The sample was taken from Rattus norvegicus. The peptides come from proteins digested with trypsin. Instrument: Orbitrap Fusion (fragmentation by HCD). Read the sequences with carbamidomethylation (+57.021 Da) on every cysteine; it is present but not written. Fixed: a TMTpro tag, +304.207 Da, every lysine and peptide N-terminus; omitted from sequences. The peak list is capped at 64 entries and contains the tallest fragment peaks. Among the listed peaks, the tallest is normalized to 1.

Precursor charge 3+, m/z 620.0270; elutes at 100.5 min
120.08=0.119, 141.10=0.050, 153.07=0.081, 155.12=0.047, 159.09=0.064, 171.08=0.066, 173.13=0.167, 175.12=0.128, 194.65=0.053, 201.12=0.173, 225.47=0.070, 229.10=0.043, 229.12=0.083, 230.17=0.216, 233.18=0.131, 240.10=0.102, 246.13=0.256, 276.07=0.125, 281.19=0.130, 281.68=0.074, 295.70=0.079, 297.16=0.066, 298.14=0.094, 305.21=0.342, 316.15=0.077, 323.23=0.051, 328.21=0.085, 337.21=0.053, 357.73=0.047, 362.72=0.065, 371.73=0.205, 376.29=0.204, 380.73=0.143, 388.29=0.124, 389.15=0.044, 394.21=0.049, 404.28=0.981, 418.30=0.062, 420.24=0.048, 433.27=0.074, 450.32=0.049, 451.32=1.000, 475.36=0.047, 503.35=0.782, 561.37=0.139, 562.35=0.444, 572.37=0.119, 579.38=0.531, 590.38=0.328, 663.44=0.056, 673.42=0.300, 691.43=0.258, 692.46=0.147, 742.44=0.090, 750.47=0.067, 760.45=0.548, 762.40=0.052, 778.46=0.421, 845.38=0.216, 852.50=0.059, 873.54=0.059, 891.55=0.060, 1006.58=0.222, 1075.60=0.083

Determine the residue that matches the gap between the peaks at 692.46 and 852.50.
The peaks are 160.04 apart, matching cysteine (C) with carbamidomethylation with residue mass 160.03.

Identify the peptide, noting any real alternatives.
VVSTSLDCLQK
Conf.: very high, 99%
Also possible: nothing close

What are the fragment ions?
int SL-CO at 173.13; int SL at 201.12; int LD at 229.12; int DC at 276.07; y2-NH3 2+ at 281.68; int SLD-H2O at 298.14; whole tag at 305.21; int SLD at 316.15; a1 at 376.29; int LDC at 389.15; b1 at 404.28; y1 at 451.32; a2 at 475.36; b2 at 503.35; y2-H2O at 561.37; y2-NH3 at 562.35; b3-H2O at 572.37; y2 at 579.38; b3 at 590.38; a4 at 663.44; b4-H2O at 673.42; b4 at 691.43; y3 at 692.46; a5 at 750.47; b5-H2O at 760.45; b5 at 778.46; y4 at 852.50; b6-H2O at 873.54; b6 at 891.55; b7 at 1006.58

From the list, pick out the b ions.
b1, b2, b3, b4, b5, b6 and b7.

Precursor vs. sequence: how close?
Compared with the calculated m/z (620.0248), the error amounts to +3.5 ppm.

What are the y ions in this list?
y1, y2, y3 and y4.

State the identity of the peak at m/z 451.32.
The ion y1 accounts for m/z 451.32: the last residue (K), charge 1+.